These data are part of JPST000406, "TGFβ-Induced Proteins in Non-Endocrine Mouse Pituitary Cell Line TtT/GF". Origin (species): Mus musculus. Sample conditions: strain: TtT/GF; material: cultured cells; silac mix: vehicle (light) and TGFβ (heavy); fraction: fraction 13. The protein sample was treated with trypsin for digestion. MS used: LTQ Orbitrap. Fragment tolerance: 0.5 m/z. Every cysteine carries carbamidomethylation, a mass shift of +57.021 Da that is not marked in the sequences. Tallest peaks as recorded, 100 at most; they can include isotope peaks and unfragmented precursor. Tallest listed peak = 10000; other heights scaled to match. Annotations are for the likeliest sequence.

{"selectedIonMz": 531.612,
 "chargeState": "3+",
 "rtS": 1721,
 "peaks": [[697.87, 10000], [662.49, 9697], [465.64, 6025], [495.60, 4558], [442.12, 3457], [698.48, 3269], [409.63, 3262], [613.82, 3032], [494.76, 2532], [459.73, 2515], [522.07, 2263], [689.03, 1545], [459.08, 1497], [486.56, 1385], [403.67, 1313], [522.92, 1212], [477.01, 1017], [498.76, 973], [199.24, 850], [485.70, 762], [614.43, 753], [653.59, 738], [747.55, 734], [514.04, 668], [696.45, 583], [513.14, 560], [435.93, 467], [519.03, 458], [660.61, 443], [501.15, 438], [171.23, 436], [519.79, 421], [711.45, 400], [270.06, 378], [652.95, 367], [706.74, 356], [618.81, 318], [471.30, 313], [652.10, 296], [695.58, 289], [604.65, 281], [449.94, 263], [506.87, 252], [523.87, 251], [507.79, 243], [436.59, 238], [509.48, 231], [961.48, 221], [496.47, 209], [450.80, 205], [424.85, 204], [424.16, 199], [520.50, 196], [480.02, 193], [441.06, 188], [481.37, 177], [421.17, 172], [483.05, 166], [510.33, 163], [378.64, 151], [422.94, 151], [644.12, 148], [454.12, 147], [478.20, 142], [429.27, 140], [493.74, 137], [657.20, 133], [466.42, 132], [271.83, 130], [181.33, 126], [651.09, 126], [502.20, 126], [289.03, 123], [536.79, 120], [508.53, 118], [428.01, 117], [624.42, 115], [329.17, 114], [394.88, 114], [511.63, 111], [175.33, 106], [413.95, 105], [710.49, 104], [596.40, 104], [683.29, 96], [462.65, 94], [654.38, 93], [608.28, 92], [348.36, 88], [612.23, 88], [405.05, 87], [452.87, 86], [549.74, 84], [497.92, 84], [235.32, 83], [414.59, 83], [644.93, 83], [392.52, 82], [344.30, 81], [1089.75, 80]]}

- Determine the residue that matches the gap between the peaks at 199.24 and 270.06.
  Delta = 70.82; match: alanine (A) (residue mass 71.04).

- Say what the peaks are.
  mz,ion
697.87,y12 2+
662.49,y11 2+
465.64,y12 3+
495.60,y4
442.12,b8 2+ or y11 3+
409.63,y10 3+
613.82,y10 2+
459.73,y12-H2O 3+
689.03,y12-H2O 2+
403.67,y10-H2O 3+
498.76,y13 3+
199.24,b2
747.55,y13 2+
171.23,a2
711.45,y6
270.06,b3
961.48,y8
496.47,y4 isotope
424.85,y7 2+

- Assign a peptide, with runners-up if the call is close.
  VVAPHQLHSEANER(+6) (confidence 0.99)

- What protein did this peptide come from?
  Mitochondrial import inner membrane translocase subunit Tim29 (Timm29, Q8BGX2), residues 204 to 217.

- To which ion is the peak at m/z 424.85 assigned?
  The signal at m/z 424.85 is annotated y7 2+: the last 7 residues (HSEANER), charge 2+.

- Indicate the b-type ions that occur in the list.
  b2 and b3.